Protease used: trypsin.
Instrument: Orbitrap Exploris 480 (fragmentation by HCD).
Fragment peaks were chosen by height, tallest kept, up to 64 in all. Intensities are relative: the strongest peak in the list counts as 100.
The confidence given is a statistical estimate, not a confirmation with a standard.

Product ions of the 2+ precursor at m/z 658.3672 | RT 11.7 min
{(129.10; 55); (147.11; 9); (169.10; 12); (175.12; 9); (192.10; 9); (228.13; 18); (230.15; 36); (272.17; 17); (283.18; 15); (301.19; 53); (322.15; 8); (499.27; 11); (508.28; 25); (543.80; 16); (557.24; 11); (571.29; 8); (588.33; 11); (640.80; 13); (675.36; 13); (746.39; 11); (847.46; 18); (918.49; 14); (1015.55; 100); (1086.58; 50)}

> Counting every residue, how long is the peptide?
Peptide length = 14 residues.

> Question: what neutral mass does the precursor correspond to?
Take the m/z, subtract 1.00728, multiply what remains by 2, and you get 1314.720 Da.

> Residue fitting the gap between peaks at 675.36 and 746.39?
Gap: 71.03 | Match: alanine (A) | Residue mass: 71.04

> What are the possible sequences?
1. TKAPATASGDGVLK, almost certain, 99%

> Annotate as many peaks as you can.
129.10 = y1-H2O, 147.11 = y1, 169.10 = internal AP, 230.15 = b2, 283.18 = b3-H2O, 301.19 = b3, 499.27 = y11-H2O++, 508.28 = y11++, 543.80 = y12++, 588.33 = y6, 675.36 = y7, 746.39 = y8, 847.46 = y9, 918.49 = y10, 1015.55 = y11, 1086.58 = y12

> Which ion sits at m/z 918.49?
Identity of m/z 918.49: y10 - the last 10 residues (ATASGDGVLK), charge 1+.

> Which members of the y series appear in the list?
y1, y6, y7, y8, y9, y10, y11 and y12.

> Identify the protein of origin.
Chromosomal replication initiator protein DnaA (C3Y92_00005, A0A4P6HIW0, Solidesulfovibrio carbinolicus), residues 2 to 15.

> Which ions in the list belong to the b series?
b2 and b3.